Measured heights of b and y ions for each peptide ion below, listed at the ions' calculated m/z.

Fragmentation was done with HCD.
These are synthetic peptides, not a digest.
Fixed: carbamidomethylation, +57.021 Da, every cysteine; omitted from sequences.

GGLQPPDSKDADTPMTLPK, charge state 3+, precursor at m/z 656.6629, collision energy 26
228.134, 12 <b3>
244.166, 4 <y2>
343.699, 2 <y6^2>
356.193, 10 <b4>
652.332, 2 <y12^2>
686.391, 4 <y6>
758.372, 7 <y14^2>
787.438, 2 <y7>
806.898, 100 <y15^2>
862.912, 5 <b17^2>
870.927, 1 <y16^2>
902.465, 1 <y8>

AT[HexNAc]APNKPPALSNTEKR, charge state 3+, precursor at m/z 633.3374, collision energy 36
175.119, 7 <y1>
303.214, 10 <y2>
324.177, 3 <y5^2>
432.257, 2 <y3>
508.280, 6 <y9^2>
533.304, 2 <y4>
556.807, 36 <y10^2>
620.854, 8 <y11^2>
647.347, 3 <y5>
677.875, 2 <y12^2>
683.354, 1 <b12^2>
726.402, 20 <y13^2>
734.379, 8 <y6>
761.920, 6 <y14^2>
847.463, 4 <y7>
918.500, 3 <y8>
1015.553, 17 <y9>
1112.606, 100 <y10>
1240.701, 4 <y11>
1354.744, 2 <y12>
1451.797, 3 <y13>

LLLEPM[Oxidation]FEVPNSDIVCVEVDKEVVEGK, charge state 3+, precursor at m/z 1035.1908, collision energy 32
147.113, 4 <y1>
204.134, 17 <y2>
227.175, 71 <b2>
333.177, 13 <y3>
340.259, 25 <b3>
432.245, 14 <y4>
469.302, 13 <b4>
531.314, 7 <y5>
660.356, 6 <y6>
695.848, 12 <y12^2>
745.382, 6 <y13^2>
788.451, 13 <y7>
801.924, 4 <y14^2>
902.953, 4 <y16^2>
903.478, 14 <y8>
1002.547, 15 <y9>
1008.501, 100 <y18^2>
1058.036, 18 <y19^2>
1088.570, 8 <b9>
1122.557, 8 <y20^2>
1131.589, 20 <y10>
1196.091, 16 <y21^2>
1230.658, 15 <y11>
1269.609, 3 <y22^2>
1287.129, 6 <b22^2>
1318.135, 20 <y23^2>
1390.688, 25 <y12>
1489.757, 14 <y13>
1602.841, 5 <y14>
1717.868, 3 <y15>

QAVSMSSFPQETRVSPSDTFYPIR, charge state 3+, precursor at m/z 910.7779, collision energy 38
175.119, 100 <y1>
200.103, 87 <b2>
299.171, 59 <b3>
385.256, 46 <y3>
548.319, 16 <y4>
769.902, 43 <y13^2>
796.435, 100 <y6>
946.979, 58 <y16^2>
1020.513, 17 <y17^2>
1064.029, 25 <y18^2>
1095.547, 45 <y9>
1107.545, 31 <y19^2>
1173.065, 20 <y20^2>
1182.579, 34 <y10>
1216.581, 38 <y21^2>
1266.115, 16 <y22^2>
1281.647, 22 <y11>

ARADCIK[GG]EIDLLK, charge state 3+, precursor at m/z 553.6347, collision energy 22
147.113, 39 <y1>
260.197, 13 <y2>
373.281, 13 <y3>
414.210, 23 <b4>
465.235, 90 <b7^2>
486.790, 55 <y7^2>
488.308, 30 <y4>
529.756, 19 <b8^2>
574.240, 44 <b5>
586.298, 14 <b9^2>
601.392, 24 <y5>
623.347, 18 <y9^2>
643.812, 39 <b10^2>
687.324, 50 <b6>
700.354, 38 <b11^2>
716.379, 18 <y11^2>
730.435, 100 <y6>
756.896, 32 <b12^2>
972.572, 51 <y7>

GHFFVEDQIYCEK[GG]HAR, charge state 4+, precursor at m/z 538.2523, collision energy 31
175.119, 8 <y1>
195.088, 15 <b2>
246.156, 11 <y2>
313.180, 2 <y4^2>
342.156, 27 <b3>
383.215, 13 <y3>
397.529, 3 <y8^3>
416.685, 2 <b7^2>
440.216, 3 <y9^3>
457.717, 28 <y6^2>
489.224, 41 <b4>
539.248, 100 <y7^2>
588.293, 32 <b5>
595.790, 40 <y8^2>
625.353, 11 <y4>
659.820, 6 <y9^2>
717.336, 35 <b6>
754.395, 17 <y5>
781.854, 6 <y11^2>
831.389, 5 <y12^2>
832.362, 11 <b7>
914.426, 17 <y6>
960.421, 13 <b8>
1077.489, 11 <y7>
1396.599, 3 <b11>

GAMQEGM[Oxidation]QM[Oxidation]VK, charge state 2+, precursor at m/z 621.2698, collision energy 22
129.066, 2 <b2>
147.113, 22 <y1>
246.181, 9 <y2>
260.106, 42 <b3>
388.165, 20 <b4>
393.217, 9 <y3>
491.720, 53 <y8^2>
517.208, 29 <b5>
521.275, 11 <y4>
557.240, 100 <y9^2>
574.229, 3 <b6>
592.759, 6 <y10^2>
668.311, 7 <y5>
721.264, 5 <b7>
725.332, 83 <y6>
849.323, 4 <b8>
854.375, 70 <y7>
982.433, 33 <y8>
996.358, 4 <b9>
1095.427, 16 <b10>
1113.474, 3 <y9>

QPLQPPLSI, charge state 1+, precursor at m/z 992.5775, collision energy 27
226.119, 1 <b2>
339.203, 7 <b3>
429.271, 3 <y4>
467.261, 9 <b4>
526.324, 100 <y5>
564.314, 2 <b5>
654.382, 2 <y6>
774.451, 2 <b7>
861.483, 2 <b8>
864.519, 1 <y8>

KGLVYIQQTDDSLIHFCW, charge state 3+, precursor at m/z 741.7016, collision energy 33
186.124, 4 <b2>
205.097, 50 <y1>
299.208, 17 <b3>
337.715, 8 <b6^2>
365.128, 35 <y2>
398.276, 71 <b4>
401.745, 13 <b7^2>
465.774, 5 <b8^2>
512.196, 11 <y3>
516.298, 10 <b9^2>
561.340, 100 <b5>
573.811, 2 <b10^2>
649.255, 68 <y4>
674.424, 87 <b6>
674.841, 4 <b12^2>
762.339, 24 <y5>
802.482, 44 <b7>
856.454, 8 <b15^2>
875.423, 12 <y6>
929.989, 2 <b16^2>
930.541, 15 <b8>
962.455, 14 <y7>
1010.004, 4 <b17^2>
1031.588, 2 <b9>
1077.482, 13 <y8>
1146.615, 2 <b10>
1192.509, 16 <y9>
1261.642, 2 <b11>
1293.557, 10 <y10>

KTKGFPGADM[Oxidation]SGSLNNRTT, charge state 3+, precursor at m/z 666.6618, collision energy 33
120.066, 6 <y1>
221.113, 5 <y2>
230.150, 16 <b2>
330.197, 3 <b6^2>
358.245, 10 <b3>
358.708, 2 <b7^2>
359.696, 5 <y6^2>
377.214, 12 <y3>
394.227, 8 <b8^2>
403.212, 3 <y7^2>
415.266, 3 <b4>
431.723, 1 <y8^2>
451.740, 41 <b9^2>
475.239, 3 <y9^2>
491.257, 34 <y4>
525.258, 20 <b10^2>
548.756, 3 <y10^2>
562.335, 43 <b5>
568.774, 6 <b11^2>
597.285, 7 <b12^2>
605.300, 100 <y5>
640.801, 8 <b13^2>
659.388, 6 <b6>
697.343, 2 <b14^2>
716.409, 7 <b7>
718.384, 54 <y6>
718.825, 28 <y14^2>
754.364, 2 <b15^2>
787.446, 24 <b8>
805.416, 53 <y7>
862.438, 85 <y8>
884.918, 2 <y17^2>
902.473, 30 <b9>
935.442, 2 <y18^2>
949.470, 77 <y9>
1049.508, 3 <b10>
1096.505, 6 <y10>
1193.562, 1 <b12>
1211.532, 2 <y11>
1280.594, 2 <b13>
1339.591, 1 <y13>

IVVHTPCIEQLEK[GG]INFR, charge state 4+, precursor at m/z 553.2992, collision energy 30
175.119, 40 <y1>
213.160, 46 <b2>
322.187, 49 <y2>
396.230, 20 <y5^2>
404.213, 9 <b7^2>
436.230, 81 <y3>
460.751, 15 <y6^2>
517.293, 17 <y7^2>
525.276, 36 <b9^2>
549.314, 100 <y4>
554.287, 62 <y12^3>
581.322, 19 <y8^2>
589.305, 26 <b10^2>
633.656, 18 <y14^3>
645.844, 16 <y9^2>
666.679, 32 <y15^3>
699.702, 30 <y16^3>
791.452, 75 <y5>
807.418, 40 <b7>
830.927, 43 <y12^2>
831.438, 79 <b13^2>
881.451, 50 <y13^2>
920.502, 91 <b8>
1033.579, 25 <y7>